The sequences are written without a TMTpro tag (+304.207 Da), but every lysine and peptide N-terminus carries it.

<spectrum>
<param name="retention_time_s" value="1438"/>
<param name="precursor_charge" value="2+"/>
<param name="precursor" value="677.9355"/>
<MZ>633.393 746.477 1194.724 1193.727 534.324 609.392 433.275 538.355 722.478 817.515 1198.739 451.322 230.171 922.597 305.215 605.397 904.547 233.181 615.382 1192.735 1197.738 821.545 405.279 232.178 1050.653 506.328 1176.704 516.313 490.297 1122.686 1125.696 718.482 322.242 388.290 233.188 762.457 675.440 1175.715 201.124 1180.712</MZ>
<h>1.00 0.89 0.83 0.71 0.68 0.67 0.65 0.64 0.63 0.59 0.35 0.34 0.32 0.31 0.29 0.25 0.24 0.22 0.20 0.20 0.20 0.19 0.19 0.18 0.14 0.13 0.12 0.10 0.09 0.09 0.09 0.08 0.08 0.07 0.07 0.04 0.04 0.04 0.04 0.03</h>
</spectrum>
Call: QTVLASK, probability 99%
Error: +6.5 ppm
Bonds covered: 6 of 6
Neutral mass: 1353.856 Da
Ion assignments: [(201.124, "int(TV)"), (305.215, "whole tag"), (405.279, "a1"), (433.275, "b1"), (451.322, "y1"), (506.328, "a2"), (516.313, "b2-H2O"), (534.324, "b2"), (538.355, "y2"), (605.397, "a3"), (609.392, "y3"), (615.382, "b3-H2O"), (633.393, "b3"), (718.482, "a4"), (722.478, "y4"), (746.477, "b4"), (817.515, "b5"), (821.545, "y5"), (904.547, "b6"), (922.597, "y6")]

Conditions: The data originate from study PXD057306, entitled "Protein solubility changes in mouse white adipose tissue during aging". The sample material stems from Mus musculus. Sample conditions: run type: fraction series; material: white adipose tissue; fraction: basic pH reverse phase fraction 34. Proteins were digested with trypsin. The instrument in this experiment was Q Exactive HF; ions were fragmented by HCD.